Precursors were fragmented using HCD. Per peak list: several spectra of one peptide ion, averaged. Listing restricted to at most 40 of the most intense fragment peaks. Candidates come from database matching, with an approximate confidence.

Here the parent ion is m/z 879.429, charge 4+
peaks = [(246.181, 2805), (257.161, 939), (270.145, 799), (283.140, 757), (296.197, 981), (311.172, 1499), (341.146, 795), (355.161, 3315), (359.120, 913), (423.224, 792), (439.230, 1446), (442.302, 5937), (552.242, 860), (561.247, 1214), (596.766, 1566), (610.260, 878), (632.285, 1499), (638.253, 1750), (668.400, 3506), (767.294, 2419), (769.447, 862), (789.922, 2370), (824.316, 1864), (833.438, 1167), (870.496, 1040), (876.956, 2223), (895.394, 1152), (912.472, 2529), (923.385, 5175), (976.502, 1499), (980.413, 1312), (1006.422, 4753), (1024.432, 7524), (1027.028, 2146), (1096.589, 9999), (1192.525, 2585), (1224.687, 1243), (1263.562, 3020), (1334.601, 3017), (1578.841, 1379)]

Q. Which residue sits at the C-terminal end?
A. Lysine (K).

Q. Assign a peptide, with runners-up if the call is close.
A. DNEAAHEGVTPAAAQTQASSPEQKPETTPEPVVK 99%

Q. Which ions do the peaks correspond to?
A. 1096.589 = y10 | 1024.432 = b10 | 442.302 = y4 | 923.385 = b9 | 1006.422 = b10-H2O | 668.400 = y6 | 355.161 = int. PEQ | 1263.562 = b13 | 1334.601 = b14 | 246.181 = y2 | 1192.525 = b12 | 912.472 = y17²⁺ | 767.294 = b7 | 789.922 = y14²⁺ | 876.956 = y16²⁺ | 1027.028 = y19²⁺ | 824.316 = b8 | 638.253 = b6 | 596.766 = b12²⁺ | 311.172 = int. PAAA | 632.285 = b13²⁺ | 976.502 = y18²⁺ | 439.230 = int. PAAAQ | 1578.841 = y14 | 1224.687 = y11 | 561.247 = b11²⁺ | 833.438 = y15²⁺ | 895.394 = a9 | 870.496 = y8 | 296.197 = int. PVV | 257.161 = int. QK | 359.120 = b3 | 610.260 = a6 | 769.447 = y7 | 552.242 = b11-H2O²⁺ | 270.145 = int. TPA | 423.224 = int. PEPV